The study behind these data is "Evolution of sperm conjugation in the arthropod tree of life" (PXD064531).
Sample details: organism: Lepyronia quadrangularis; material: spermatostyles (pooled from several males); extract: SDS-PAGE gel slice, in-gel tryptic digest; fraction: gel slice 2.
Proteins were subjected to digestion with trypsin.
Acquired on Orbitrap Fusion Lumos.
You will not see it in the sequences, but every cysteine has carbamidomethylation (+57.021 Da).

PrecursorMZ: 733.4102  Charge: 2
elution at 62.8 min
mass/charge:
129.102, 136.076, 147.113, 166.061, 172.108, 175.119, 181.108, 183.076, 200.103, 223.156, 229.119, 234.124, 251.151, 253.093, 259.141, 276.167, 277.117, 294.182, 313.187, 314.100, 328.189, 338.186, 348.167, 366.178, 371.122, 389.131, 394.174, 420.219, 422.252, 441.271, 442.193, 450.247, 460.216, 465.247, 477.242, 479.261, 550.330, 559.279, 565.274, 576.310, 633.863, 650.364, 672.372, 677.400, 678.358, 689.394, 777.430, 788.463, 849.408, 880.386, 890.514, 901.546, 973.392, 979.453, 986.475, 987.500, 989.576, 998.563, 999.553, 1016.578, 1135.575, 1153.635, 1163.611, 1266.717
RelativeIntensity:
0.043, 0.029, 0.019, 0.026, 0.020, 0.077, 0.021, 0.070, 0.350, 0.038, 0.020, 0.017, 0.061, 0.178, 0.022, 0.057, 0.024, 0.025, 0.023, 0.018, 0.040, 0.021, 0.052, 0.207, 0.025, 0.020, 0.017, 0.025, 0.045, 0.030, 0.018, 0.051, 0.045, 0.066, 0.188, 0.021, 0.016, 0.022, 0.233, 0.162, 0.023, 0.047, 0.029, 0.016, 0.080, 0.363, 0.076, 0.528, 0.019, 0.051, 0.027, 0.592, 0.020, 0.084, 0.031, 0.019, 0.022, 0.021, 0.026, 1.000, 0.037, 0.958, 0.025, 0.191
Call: unassigned
Observed mass: 1464.806 Da